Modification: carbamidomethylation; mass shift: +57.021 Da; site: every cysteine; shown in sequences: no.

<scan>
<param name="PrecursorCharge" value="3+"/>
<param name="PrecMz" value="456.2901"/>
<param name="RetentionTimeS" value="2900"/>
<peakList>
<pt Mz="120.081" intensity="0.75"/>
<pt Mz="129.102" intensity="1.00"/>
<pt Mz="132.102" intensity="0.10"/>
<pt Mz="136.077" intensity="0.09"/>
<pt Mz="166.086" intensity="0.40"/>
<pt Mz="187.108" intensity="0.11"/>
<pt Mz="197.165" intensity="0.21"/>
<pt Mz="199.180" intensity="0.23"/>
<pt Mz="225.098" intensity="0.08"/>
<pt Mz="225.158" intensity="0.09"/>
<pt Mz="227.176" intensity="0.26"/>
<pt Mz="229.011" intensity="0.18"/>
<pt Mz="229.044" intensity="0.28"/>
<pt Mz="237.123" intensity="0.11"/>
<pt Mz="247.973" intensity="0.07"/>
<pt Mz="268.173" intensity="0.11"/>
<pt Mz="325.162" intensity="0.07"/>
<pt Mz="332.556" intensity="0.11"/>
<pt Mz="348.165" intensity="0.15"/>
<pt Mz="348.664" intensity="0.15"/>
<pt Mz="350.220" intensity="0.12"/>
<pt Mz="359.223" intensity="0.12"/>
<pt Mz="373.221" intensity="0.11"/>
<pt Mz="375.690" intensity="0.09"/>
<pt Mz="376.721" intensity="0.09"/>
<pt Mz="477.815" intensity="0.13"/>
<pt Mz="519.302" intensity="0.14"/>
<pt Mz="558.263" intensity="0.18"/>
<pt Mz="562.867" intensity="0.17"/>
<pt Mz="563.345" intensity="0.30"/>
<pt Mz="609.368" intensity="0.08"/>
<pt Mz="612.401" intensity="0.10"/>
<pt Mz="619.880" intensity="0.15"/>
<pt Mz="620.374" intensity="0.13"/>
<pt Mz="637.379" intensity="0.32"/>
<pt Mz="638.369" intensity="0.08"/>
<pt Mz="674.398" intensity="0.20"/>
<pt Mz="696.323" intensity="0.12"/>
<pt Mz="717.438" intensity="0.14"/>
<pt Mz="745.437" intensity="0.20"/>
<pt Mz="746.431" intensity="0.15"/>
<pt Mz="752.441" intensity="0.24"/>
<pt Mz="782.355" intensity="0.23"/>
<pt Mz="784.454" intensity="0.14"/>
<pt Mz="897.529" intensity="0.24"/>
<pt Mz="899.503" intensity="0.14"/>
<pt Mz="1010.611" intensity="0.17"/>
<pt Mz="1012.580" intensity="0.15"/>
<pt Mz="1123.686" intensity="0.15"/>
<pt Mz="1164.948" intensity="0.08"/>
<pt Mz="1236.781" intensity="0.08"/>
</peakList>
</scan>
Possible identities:
1. KLILFPRKPSAP (99%)
Calculated mass: 1365.8496 Da
Precursor error: -0.9 ppm
Backbone bonds with an ion: 6 of 11
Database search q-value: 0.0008
Protein match: Large ribosomal subunit protein eL13 (RPL13, P26373)
Protein's organism: Homo sapiens
Measured neutral mass: 1365.848 Da
Ions assigned: 120.08 = Imm-F, 187.11 = y2, 225.16 = b2-NH3, 376.72 = y7^2, 563.35 = y10^2, 619.88 = y11^2, 637.38 = y6-H2O, 638.37 = y6-NH3, 752.44 = y7, 899.50 = y8, 1012.58 = y9

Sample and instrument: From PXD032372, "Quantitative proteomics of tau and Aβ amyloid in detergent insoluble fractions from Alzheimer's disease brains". organism=Homo sapiens. Recorded for this sample: material: frontal cortex; clinical group: Alzheimer's disease. Digested with Lys-N. MS/MS on Orbitrap Eclipse, fragmentation by HCD.